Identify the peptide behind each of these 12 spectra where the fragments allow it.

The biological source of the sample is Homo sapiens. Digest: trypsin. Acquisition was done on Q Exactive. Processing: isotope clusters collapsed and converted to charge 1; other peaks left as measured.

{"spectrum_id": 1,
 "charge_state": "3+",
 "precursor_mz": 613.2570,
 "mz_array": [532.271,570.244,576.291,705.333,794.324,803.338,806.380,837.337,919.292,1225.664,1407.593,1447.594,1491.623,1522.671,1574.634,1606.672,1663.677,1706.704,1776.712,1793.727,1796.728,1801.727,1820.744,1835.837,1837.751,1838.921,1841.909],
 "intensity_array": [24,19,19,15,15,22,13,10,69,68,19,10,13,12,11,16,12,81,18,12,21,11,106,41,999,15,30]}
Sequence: MTNGFSGADLTEIC[+57.0215]QR and a potassium ion in place of a proton (+37.956 Da), position not fixed by the fragments
Estimated confidence: 90%
Interpreted peaks: 576.291 is y4, 705.333 is y5, 806.380 is y6, 1491.623 is y13, 803.338 is y14++, 1706.704 is y15, 919.292 is b9, 1837.751 is prec

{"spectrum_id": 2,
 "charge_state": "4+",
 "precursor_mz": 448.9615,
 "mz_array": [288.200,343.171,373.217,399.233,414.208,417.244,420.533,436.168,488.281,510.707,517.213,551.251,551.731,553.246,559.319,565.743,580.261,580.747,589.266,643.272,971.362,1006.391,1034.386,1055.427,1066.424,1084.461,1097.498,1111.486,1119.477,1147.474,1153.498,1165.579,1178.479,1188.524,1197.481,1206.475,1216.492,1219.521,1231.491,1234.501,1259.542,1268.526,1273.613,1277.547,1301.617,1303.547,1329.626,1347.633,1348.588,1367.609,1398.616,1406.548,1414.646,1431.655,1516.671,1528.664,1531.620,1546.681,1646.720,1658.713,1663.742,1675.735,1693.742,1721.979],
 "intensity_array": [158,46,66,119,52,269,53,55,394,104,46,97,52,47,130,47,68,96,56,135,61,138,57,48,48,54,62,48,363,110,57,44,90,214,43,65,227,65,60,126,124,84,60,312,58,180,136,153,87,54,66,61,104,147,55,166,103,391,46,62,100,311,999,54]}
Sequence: VFDKDGNGYISAAELR plus a calcium ion in place of two protons (+37.947 Da), site not determined
Estimated confidence: 90%
Interpreted peaks: 288.200 is y2, 417.244 is y3, 488.281 is y4, 559.319 is y5, 1303.547 is y12, 1431.655 is y13, 1546.681 is y14, 1693.742 is y15, 436.168 is b8++, 1034.386 is b9, 1147.474 is b10, 1234.501 is b11, 399.233 is y3-H2O, 643.272 is y12-H2O++, 1528.664 is y14-H2O, 1675.735 is y15-H2O, 1216.492 is b11-H2O, 1006.391 is a9, 1119.477 is a10

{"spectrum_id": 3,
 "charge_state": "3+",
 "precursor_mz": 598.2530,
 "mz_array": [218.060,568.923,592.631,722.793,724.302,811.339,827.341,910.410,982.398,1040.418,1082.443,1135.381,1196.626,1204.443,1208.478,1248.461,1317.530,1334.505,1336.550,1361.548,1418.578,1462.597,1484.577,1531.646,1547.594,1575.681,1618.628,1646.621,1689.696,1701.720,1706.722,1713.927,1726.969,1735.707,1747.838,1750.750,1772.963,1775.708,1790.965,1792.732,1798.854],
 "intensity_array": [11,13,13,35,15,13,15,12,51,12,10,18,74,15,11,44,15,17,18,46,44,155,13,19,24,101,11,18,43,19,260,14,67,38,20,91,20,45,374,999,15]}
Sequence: GC[+57.0215]ITIIGGGDTATC[+57.0215]C[+57.0215]AK + a potassium ion in place of a proton (+37.956 Da) (site open)
Estimated confidence: 90%
Interpreted peaks: 811.339 is y7, 1135.381 is y11, 1248.461 is y12, 1361.548 is y13, 1462.597 is y14, 1575.681 is y15, 1735.707 is y16, 218.060 is b2, 982.398 is b10, 1646.621 is b16, 722.793 is y14-H2O++, 1618.628 is a16, 1792.732 is prec

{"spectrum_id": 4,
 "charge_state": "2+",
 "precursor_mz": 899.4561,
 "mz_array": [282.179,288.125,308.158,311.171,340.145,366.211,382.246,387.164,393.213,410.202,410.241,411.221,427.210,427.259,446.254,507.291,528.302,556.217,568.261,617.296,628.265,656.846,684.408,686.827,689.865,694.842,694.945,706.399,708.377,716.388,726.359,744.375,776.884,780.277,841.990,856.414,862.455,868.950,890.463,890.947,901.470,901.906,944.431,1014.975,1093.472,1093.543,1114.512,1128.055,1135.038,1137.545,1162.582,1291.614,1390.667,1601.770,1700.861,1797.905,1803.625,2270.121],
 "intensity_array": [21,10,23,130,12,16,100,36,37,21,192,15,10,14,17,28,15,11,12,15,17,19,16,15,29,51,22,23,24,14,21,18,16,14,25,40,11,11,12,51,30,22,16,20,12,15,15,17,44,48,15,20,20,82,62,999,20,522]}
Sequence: PVNVPEAQEEMKEVAK
Estimated confidence: 90%
Cleavages seen: 7 of 15
Interpreted peaks: 446.254 is y4, 1162.582 is y10, 1291.614 is y11, 694.842 is y12++, 744.375 is y13++, 1601.770 is y14, 1700.861 is y15, 311.171 is b3, 410.241 is b4, 507.291 is b5, 393.213 is b4-NH3, 382.246 is a4, 890.463 is prec-H2O++, 890.947 is prec-NH3++, 1797.905 is prec

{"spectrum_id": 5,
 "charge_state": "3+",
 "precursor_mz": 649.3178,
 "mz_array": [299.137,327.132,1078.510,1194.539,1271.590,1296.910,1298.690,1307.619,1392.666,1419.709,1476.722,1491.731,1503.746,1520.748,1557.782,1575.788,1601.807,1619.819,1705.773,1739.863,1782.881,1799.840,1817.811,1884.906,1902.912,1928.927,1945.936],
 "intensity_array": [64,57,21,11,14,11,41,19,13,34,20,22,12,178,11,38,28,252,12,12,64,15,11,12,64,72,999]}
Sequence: YYVTIIDAPGHRDFIK with a calcium ion in place of two protons (+37.947 Da); the site is not settled
Estimated confidence: 40%
Alternative assignments: anything else, probability 60%
Interpreted peaks: 1078.510 is y9, 1419.709 is y12, 1520.748 is y13, 1619.819 is y14, 1782.881 is y15, 327.132 is b2, 1799.840 is b15, 1601.807 is y14-H2O, 299.137 is a2, 1945.936 is prec

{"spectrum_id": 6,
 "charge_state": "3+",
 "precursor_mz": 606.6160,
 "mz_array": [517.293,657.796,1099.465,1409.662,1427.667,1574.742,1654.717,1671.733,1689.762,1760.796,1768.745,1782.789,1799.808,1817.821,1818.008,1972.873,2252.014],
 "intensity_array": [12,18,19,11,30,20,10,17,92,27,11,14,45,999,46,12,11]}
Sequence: GADFLVTEVENGGSLGSK plus a potassium ion in place of a proton (+37.956 Da), site not determined
Estimated confidence: 40%
Alternative assignments: anything else, probability 60%
Interpreted peaks: 657.796 is y13++, 1427.667 is y14, 1574.742 is y15, 1689.762 is y16, 1760.796 is y17, 1099.465 is b10, 1409.662 is y14-H2O, 1817.821 is prec

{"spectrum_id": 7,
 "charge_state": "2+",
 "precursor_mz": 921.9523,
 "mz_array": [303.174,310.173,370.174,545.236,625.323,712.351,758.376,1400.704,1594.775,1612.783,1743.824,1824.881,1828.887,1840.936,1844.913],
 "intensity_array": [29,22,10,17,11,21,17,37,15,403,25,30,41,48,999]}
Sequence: VMPDGQFKDISLSDYK
Estimated confidence: 90%
Cleavages seen: 7 of 15
Interpreted peaks: 310.173 is y2, 625.323 is y5, 712.351 is y6, 1400.704 is y12, 758.376 is y13++, 1612.783 is y14, 1743.824 is y15, 1594.775 is y14-H2O, 545.236 is PDGQF internal

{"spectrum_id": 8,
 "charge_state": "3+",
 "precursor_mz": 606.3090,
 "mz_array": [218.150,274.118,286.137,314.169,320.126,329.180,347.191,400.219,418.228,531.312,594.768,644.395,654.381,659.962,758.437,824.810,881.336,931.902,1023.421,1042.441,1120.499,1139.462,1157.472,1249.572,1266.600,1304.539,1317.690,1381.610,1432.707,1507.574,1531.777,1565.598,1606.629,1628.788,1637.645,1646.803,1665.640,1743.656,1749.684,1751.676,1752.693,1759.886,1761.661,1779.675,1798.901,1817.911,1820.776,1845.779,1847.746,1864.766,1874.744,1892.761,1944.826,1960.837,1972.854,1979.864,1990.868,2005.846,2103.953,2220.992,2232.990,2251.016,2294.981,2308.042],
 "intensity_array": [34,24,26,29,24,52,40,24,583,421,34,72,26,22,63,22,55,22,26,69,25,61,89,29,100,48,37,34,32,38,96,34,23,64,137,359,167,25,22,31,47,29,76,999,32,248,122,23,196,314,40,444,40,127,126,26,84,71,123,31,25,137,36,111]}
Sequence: unknown

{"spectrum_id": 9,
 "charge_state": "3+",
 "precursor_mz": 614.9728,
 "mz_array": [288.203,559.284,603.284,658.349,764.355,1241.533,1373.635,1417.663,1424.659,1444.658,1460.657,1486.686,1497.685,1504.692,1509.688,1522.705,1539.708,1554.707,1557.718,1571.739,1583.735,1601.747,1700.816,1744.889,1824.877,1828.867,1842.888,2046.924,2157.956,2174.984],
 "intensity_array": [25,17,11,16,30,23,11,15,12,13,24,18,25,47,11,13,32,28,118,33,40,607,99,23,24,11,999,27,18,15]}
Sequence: AAVPSGASTGIYEALELR and a potassium ion in place of a proton (+37.956 Da), position not fixed by the fragments
Estimated confidence: 40%
Alternative assignments: anything else, probability 60%
Interpreted peaks: 288.203 is y2, 1417.663 is y13, 1504.692 is y14, 1601.747 is y15, 1700.816 is y16, 1486.686 is y14-H2O, 1583.735 is y15-H2O, 1842.888 is prec

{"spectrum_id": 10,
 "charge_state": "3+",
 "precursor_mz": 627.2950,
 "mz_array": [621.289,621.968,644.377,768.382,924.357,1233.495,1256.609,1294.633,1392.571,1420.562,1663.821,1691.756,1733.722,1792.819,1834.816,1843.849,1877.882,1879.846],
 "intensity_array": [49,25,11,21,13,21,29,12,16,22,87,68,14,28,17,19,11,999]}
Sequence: SC[+57.0215]PSC[+57.0215]GSELGVEEKRGK
Estimated confidence: 20%
Alternative assignments: STGEAFVQFASQEIAEK plus a potassium ion in place of a proton (+37.956 Da), site not determined, probability 15%; anything else, probability 65%
Interpreted peaks, taking the likeliest candidate: 768.382 is y14++, 1792.819 is y16, 621.289 is prec-H2O+++

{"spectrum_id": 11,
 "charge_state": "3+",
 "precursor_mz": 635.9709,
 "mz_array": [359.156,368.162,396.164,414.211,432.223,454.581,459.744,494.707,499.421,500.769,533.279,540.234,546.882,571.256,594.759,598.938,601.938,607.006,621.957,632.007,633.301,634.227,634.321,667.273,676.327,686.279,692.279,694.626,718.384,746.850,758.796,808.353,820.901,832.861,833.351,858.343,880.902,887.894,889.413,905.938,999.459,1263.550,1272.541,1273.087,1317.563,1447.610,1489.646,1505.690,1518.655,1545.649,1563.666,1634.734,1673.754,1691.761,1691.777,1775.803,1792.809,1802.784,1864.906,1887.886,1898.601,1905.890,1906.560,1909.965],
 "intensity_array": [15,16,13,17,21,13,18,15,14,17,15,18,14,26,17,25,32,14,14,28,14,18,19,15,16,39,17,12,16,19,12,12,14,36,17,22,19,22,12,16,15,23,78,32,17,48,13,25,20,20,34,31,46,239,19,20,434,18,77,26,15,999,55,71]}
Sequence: no peptide assigned

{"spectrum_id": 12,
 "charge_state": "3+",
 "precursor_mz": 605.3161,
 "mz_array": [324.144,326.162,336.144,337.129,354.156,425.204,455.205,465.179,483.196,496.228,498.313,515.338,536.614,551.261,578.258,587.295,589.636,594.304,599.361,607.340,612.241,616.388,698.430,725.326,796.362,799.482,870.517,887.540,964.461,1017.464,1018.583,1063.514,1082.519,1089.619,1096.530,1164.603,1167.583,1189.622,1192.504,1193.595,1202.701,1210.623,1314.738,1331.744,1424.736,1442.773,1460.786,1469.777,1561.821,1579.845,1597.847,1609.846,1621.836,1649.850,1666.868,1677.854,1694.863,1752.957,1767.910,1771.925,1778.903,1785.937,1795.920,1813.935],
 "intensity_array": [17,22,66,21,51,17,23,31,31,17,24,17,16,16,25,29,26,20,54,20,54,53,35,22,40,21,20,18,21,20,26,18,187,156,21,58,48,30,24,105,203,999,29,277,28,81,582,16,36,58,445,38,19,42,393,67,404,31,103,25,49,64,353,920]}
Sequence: FS[-18.0106]HEEIAMATVTALRR
Estimated confidence: 85%
Alternative assignments: anything else, probability 15%
Cleavages seen: 10 of 15
Interpreted peaks: 515.338 is y4, 616.388 is y5, 887.540 is y8, 1018.583 is y9, 1089.619 is y10, 1202.701 is y11, 1331.744 is y12, 1460.786 is y13, 1597.847 is y14, 1666.868 is y15, 354.156 is b3, 483.196 is b4, 612.241 is b5, 725.326 is b6, 796.362 is b7, 498.313 is y4-NH3, 599.361 is y5-NH3, 698.430 is y6-NH3, 799.482 is y7-NH3, 870.517 is y8-NH3, 1442.773 is y13-H2O, 1579.845 is y14-H2O, 1649.850 is y15-NH3, 336.144 is b3-H2O, 326.162 is a3, 455.205 is a4, 1813.935 is prec